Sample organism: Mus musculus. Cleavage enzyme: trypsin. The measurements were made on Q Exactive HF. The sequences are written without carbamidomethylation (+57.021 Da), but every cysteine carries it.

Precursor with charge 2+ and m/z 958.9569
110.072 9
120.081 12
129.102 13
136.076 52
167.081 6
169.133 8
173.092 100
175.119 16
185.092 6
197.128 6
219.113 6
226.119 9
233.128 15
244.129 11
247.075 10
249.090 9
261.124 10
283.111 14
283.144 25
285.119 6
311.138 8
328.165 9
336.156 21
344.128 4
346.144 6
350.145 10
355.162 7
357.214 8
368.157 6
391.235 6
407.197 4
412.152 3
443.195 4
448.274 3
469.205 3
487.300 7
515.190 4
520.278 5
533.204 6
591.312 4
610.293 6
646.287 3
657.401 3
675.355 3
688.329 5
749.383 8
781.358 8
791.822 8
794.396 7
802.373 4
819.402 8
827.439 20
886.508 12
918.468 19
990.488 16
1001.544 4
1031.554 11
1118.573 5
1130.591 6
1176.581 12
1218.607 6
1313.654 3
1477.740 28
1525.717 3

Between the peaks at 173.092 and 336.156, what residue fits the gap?
The gap amounts to 163.064; the matching residue is tyrosine (Y) at residue mass 163.063.

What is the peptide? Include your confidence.
KDLYANNVLSGGTTM[Oxidation]YPG
Reliability: 99%

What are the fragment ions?
- immonium Y, 136.076
- y2, 173.092
- b2-H2O, 226.119
- b2, 244.129
- NNV internal, 328.165
- y3, 336.156
- b3, 357.214
- TM[Oxidation]Y internal, 412.152
- b4, 520.278
- b5, 591.312
- b6-NH3, 688.329
- b7-NH3, 802.373
- b7, 819.402
- b8, 918.468
- b9, 1031.554
- b10, 1118.573

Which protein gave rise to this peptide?
Actin, aortic smooth muscle (Acta2, P62737), residues 293 to 310; it is shared, with other genes numbering 3.

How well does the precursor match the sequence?
Expected m/z 958.9566; deviation +0.3 ppm.